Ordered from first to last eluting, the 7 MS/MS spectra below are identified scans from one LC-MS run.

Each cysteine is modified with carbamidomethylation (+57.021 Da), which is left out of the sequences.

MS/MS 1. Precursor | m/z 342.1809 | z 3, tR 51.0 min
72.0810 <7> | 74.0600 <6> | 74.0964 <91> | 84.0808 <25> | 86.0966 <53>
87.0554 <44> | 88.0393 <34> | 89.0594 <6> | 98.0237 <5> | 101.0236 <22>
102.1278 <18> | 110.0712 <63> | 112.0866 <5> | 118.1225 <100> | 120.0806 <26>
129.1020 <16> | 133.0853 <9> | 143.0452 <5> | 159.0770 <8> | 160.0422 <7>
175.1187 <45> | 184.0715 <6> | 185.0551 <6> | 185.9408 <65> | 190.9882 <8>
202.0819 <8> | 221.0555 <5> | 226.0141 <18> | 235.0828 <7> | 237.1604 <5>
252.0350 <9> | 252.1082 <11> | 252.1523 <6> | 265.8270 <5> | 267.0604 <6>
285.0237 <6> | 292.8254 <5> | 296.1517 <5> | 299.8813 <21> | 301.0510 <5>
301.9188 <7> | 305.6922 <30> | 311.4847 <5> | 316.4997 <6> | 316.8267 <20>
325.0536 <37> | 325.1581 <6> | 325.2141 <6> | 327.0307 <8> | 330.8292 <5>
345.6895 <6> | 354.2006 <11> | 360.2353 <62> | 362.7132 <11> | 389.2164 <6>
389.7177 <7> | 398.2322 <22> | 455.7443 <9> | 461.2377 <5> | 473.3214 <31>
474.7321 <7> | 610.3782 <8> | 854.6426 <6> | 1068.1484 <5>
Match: NDANHIGKR, 99%
Calculated mass: 1023.5210 Da
Backbone bonds with an ion: 7 of 8
Source protein: Small ribosomal subunit protein bS1 (rpsA, P56008)
Peak assignments:
* 175.1187 = y1
* 360.2353 = y3
* 473.3214 = y4
* 237.1604 = y4++
* 610.3782 = y5
* 305.6922 = y5++
* 362.7132 = y6++
* 398.2322 = y7++
* 455.7443 = y8++
* 354.2006 = y6-NH3++
* 389.7177 = y7-NH3++
* 87.0554 = a1
* 202.0819 = a2
* 84.0808 = immonium K-NH3
* 86.0966 = immonium L/I
* 88.0393 = immonium D
* 110.0712 = immonium H
* 112.0866 = immonium R-NH3

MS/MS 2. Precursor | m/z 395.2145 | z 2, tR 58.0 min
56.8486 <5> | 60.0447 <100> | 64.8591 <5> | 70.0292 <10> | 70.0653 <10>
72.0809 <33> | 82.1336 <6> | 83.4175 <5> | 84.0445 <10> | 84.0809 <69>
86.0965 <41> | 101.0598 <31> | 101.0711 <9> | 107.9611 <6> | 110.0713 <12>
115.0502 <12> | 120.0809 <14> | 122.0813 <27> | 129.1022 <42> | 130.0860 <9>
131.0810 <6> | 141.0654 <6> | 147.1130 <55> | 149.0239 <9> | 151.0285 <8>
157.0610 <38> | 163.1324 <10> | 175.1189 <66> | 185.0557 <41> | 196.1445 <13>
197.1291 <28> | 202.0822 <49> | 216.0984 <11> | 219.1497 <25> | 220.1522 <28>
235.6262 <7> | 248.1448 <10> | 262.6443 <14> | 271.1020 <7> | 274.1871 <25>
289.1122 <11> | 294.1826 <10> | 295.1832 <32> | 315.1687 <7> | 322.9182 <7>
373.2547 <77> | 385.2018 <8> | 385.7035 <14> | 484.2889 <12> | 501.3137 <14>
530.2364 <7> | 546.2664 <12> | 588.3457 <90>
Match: SNSQVVR, 98%
Calculated mass: 788.4141 Da
Backbone bonds with an ion: 5 of 6
Source protein: Small ribosomal subunit protein uS4 (rpsD, P56011)
Peak assignments:
* 175.1189 = y1
* 274.1871 = y2
* 373.2547 = y3
* 501.3137 = y4
* 588.3457 = y5
* 202.0822 = b2
* 289.1122 = b3
* 484.2889 = y4-NH3
* 185.0557 = b2-NH3
* 271.1020 = b3-H2O
* 60.0447 = a1
* 216.0984 = int SQ
* 315.1687 = int SQV
* 72.0809 = immonium V
* 84.0445 = immonium Q-NH3
* 101.0711 = immonium Q

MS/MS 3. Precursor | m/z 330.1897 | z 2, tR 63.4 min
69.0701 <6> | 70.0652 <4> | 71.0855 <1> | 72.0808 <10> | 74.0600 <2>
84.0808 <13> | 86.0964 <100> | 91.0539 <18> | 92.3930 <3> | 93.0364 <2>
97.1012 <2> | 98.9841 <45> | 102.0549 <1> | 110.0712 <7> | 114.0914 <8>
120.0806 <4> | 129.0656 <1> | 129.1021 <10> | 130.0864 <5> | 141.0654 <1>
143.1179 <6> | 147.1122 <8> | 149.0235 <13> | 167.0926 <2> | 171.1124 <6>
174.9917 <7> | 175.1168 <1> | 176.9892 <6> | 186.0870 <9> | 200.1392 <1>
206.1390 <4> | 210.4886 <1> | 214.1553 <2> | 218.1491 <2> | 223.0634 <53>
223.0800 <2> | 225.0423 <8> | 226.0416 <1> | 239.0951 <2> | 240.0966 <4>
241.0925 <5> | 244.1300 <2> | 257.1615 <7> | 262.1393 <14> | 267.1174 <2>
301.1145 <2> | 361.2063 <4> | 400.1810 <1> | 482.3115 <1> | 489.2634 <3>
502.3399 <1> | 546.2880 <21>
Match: IGGAVDK, 95%
Calculated mass: 658.3650 Da
Backbone bonds with an ion: 5 of 6
Peak assignments:
* 147.1122 = y1
* 262.1393 = y2
* 361.2063 = y3
* 489.2634 = y5
* 546.2880 = y6
* 171.1124 = b2
* 129.1021 = y1-H2O
* 130.0864 = y1-NH3
* 244.1300 = y2-H2O
* 143.1179 = a2
* 200.1392 = a3
* 129.0656 = int GA
* 186.0870 = int GGA
* 72.0808 = immonium V
* 84.0808 = immonium K-NH3
* 86.0964 = immonium L/I

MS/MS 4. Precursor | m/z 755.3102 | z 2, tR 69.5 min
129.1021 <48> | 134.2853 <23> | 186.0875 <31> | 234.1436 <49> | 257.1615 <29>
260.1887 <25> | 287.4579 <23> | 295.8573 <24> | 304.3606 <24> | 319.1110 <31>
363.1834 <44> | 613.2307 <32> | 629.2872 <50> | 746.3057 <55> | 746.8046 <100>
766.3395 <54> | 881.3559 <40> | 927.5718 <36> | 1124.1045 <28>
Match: AGGVDNDDHHEGMR, 90%
Calculated mass: 1508.6063 Da
Backbone bonds with an ion: 5 of 13
Peak assignments:
* 363.1834 = y3
* 629.2872 = y5
* 766.3395 = y6
* 613.2307 = y10++
* 186.0875 = b3
* 881.3559 = b9
* 746.3057 = prec-H2O++
* 746.8046 = prec-NH3++

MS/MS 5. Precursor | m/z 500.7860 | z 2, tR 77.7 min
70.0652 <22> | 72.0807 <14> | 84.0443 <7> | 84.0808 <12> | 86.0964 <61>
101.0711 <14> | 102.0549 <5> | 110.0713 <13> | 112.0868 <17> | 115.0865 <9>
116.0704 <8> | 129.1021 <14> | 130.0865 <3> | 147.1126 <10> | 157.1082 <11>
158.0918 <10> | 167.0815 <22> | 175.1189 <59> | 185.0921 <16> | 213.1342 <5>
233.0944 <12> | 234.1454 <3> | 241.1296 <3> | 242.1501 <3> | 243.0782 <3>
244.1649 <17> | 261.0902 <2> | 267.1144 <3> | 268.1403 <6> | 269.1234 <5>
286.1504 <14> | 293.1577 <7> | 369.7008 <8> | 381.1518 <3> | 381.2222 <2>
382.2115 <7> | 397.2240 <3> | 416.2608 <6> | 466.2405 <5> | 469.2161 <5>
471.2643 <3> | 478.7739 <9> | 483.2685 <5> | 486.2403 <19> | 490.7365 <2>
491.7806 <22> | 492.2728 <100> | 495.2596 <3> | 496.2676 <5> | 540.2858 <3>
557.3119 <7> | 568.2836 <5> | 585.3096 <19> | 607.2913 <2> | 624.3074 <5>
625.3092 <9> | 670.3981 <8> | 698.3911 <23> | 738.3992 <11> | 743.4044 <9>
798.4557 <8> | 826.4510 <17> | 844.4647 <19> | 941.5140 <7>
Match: RTNNVLQR, 99%
Calculated mass: 999.5574 Da
Backbone bonds with an ion: 5 of 7
Peak assignments:
* 175.1189 = y1
* 416.2608 = y3
* 844.4647 = y7
* 486.2403 = b4
* 585.3096 = b5
* 293.1577 = b5++
* 698.3911 = b6
* 826.4510 = b7
* 157.1082 = y1-H2O
* 158.0918 = y1-NH3
* 286.1504 = y2-NH3
* 241.1296 = b2-NH3
* 469.2161 = b4-NH3
* 568.2836 = b5-NH3
* 557.3119 = a5
* 670.3981 = a6
* 798.4557 = a7
* 491.7806 = prec-H2O++
* 492.2728 = prec-NH3++
* 242.1501 = int LQ
* 72.0807 = immonium V
* 84.0443 = immonium Q-NH3
* 86.0964 = immonium L/I
* 101.0711 = immonium Q
* 112.0868 = immonium R-NH3

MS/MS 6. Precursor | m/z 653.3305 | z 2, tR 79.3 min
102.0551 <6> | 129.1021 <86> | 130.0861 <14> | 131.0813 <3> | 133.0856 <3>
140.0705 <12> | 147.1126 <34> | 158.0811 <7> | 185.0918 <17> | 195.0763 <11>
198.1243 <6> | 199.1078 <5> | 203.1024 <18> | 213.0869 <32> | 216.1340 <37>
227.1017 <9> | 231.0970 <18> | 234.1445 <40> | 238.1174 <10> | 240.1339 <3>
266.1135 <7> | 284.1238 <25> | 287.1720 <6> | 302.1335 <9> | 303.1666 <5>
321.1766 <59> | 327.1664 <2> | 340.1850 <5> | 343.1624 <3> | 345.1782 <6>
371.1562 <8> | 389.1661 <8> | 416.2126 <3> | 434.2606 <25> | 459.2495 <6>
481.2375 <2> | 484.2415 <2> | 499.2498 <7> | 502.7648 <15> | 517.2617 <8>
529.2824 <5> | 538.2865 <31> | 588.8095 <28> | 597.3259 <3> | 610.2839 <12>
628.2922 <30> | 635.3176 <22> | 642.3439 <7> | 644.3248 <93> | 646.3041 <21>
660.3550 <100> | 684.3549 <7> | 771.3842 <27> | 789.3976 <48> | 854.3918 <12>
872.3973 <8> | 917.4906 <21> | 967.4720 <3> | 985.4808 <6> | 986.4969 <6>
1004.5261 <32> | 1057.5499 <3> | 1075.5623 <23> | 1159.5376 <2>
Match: ETASKEPEISSK, 99%
Calculated mass: 1304.6460 Da
Backbone bonds with an ion: 10 of 11
Peak assignments:
* 147.1126 = y1
* 234.1445 = y2
* 321.1766 = y3
* 434.2606 = y4
* 660.3550 = y6
* 789.3976 = y7
* 917.4906 = y8
* 459.2495 = y8++
* 1004.5261 = y9
* 502.7648 = y9++
* 1075.5623 = y10
* 538.2865 = y10++
* 588.8095 = y11++
* 231.0970 = b2
* 302.1335 = b3
* 389.1661 = b4
* 517.2617 = b5
* 646.3041 = b6
* 872.3973 = b8
* 985.4808 = b9
* 1159.5376 = b11
* 129.1021 = y1-H2O
* 130.0861 = y1-NH3
* 216.1340 = y2-H2O
* 303.1666 = y3-H2O
* 642.3439 = y6-H2O
* 771.3842 = y7-H2O
* 1057.5499 = y10-H2O
* 529.2824 = y10-H2O++
* 213.0869 = b2-H2O
* 284.1238 = b3-H2O
* 371.1562 = b4-H2O
* 499.2498 = b5-H2O
* 628.2922 = b6-H2O
* 854.3918 = b8-H2O
* 967.4720 = b9-H2O
* 484.2415 = b9-H2O++
* 102.0551 = a1
* 203.1024 = a2
* 644.3248 = prec-H2O++
* 199.1078 = int EP-CO
* 227.1017 = int EP
* 287.1720 = int ASK
* 327.1664 = int SKE-H2O
* 340.1850 = int PEI
* 345.1782 = int SKE
* 416.2126 = int ASKE

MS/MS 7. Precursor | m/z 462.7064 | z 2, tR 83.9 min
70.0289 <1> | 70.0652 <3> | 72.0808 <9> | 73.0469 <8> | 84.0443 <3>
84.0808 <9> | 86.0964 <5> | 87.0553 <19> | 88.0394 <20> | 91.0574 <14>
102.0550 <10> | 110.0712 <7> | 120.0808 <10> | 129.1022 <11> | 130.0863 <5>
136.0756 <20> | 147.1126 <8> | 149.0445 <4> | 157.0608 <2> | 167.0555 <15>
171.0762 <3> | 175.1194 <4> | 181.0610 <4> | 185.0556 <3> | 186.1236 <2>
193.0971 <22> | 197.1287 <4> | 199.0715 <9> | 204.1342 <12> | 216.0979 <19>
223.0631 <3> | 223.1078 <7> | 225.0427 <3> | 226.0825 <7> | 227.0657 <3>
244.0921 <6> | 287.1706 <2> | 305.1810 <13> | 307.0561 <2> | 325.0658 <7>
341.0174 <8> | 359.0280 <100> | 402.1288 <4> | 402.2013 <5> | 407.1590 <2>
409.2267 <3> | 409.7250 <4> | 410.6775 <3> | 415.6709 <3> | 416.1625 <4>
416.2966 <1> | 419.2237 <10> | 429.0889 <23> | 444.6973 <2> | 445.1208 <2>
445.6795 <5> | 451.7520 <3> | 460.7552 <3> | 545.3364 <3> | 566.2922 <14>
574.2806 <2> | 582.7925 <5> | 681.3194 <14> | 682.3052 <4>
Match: NEDFNTGK, 99%
Calculated mass: 923.3985 Da
Backbone bonds with an ion: 6 of 7
Source protein: Cytotoxicity-associated immunodominant antigen (cagA, P55980)
Peak assignments:
* 147.1126 = y1
* 204.1342 = y2
* 305.1810 = y3
* 419.2237 = y4
* 566.2922 = y5
* 681.3194 = y6
* 244.0921 = b2
* 129.1022 = y1-H2O
* 130.0863 = y1-NH3
* 186.1236 = y2-H2O
* 287.1706 = y3-H2O
* 402.2013 = y4-NH3
* 226.0825 = b2-H2O
* 227.0657 = b2-NH3
* 87.0553 = a1
* 216.0979 = a2
* 84.0443 = immonium E-H2O
* 84.0808 = immonium K-NH3
* 88.0394 = immonium D
* 102.0550 = immonium E
* 120.0808 = immonium F

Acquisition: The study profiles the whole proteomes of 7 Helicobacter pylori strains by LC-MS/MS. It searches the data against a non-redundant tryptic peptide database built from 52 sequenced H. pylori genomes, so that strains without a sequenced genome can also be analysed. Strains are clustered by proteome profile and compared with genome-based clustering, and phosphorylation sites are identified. Conditions of this sample: organism: Helicobacter pylori. The protease used was trypsin.